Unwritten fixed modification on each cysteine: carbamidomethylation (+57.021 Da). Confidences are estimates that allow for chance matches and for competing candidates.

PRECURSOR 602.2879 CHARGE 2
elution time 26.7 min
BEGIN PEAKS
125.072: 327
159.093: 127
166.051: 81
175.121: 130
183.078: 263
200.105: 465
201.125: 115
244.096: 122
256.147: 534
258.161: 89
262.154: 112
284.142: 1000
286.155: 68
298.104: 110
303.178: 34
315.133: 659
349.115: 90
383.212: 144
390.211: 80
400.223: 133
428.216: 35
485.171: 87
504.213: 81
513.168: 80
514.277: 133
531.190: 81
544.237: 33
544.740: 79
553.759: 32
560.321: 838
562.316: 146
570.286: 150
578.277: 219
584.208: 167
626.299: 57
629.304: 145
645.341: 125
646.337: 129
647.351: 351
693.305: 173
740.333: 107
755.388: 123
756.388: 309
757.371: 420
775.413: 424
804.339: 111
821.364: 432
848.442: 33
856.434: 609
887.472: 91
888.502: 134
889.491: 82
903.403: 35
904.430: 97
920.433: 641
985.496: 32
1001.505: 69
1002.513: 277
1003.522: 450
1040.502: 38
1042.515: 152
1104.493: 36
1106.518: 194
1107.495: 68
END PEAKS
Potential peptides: {"PWVQDQM(+15.99)QR": 0.99}
Mods: oxidation on M7; Chemical formula: C51H78N16O16S; Precursor mass error: +9.1 ppm; Bond coverage: 7 of 8; Species: Homo sapiens; Precursor neutral mass: 1202.561 Da; Order not shown by the fragments: Q6-M7
Assigned peaks:
159.09,imm(W)
175.12,y1
256.15,a2
284.14,b2
286.16,y2-NH3
303.18,y2
383.21,b3
514.28,y4-CH4SO
553.76,y8²⁺
570.29,precursor-CH4SO²⁺
578.28,y4
626.30,b5
629.30,y5-CH4SO
693.31,y5
804.34,y6-NH3
821.36,y6
856.43,y7-CH4SO
903.40,y7-NH3
920.43,y7
1042.52,y8-CH4SO
1106.52,y8

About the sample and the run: The sample material stems from Homo sapiens. Note that fragmentation was by HCD.